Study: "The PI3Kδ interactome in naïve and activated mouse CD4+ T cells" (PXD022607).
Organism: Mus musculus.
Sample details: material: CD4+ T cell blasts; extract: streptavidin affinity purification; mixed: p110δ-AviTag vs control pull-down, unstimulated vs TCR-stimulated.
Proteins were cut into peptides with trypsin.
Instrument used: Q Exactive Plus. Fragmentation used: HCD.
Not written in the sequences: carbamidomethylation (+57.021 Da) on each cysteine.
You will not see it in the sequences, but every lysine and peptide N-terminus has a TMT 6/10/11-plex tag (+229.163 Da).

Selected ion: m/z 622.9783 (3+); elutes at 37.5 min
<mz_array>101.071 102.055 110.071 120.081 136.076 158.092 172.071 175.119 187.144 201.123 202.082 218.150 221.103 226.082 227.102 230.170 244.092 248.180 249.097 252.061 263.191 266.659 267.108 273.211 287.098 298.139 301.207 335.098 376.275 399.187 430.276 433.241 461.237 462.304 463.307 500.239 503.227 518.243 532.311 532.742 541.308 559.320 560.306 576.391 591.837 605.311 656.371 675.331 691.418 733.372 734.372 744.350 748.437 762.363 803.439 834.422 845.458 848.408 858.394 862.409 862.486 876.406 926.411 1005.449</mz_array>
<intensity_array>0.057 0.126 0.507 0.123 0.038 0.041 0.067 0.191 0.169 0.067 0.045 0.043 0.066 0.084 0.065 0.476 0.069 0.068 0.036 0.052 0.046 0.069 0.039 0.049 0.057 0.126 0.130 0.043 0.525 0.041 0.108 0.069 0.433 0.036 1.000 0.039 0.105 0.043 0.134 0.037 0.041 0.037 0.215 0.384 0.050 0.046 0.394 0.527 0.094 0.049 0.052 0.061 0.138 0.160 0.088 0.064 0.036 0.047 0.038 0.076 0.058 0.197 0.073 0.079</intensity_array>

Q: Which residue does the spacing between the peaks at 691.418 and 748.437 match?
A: Measured gap 57.019 versus residue mass 57.021: a match to glycine (G).

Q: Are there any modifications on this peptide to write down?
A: No.

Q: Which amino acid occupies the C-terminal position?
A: Lysine (K).

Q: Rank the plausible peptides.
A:
1. ACVDSNENGDLSK - 99%

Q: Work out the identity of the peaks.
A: Imm-E 102.055; int. NG 172.071; int. LS 201.123; int. SN 202.082; int. NE-H2O 226.082; tag ion 230.170; int. NE 244.092; a_1+ 273.211; int. NGD 287.098; b_1+ 301.207; y_1+ 376.275; a_2+ 433.241; b_2+ 461.237; y_2+ 463.307; a_3+ 532.311; b_3+ 560.306; y_3+ 576.391; b_4+ 675.331; y_4+ 691.418; a_5+ 734.372; b_5-H2O+ 744.350; y_5+ 748.437; b_5+ 762.363; y_6-NH3+ 845.458; a_6+ 848.408; b_6-H2O+ 858.394; y_6+ 862.486; b_6+ 876.406; b_7+ 1005.449

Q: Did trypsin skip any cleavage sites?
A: Count: 0.

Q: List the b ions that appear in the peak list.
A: b1, b2, b3, b4, b5, b6 and b7.

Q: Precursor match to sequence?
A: A theoretical m/z of 622.9804 puts the error at -3.4 ppm.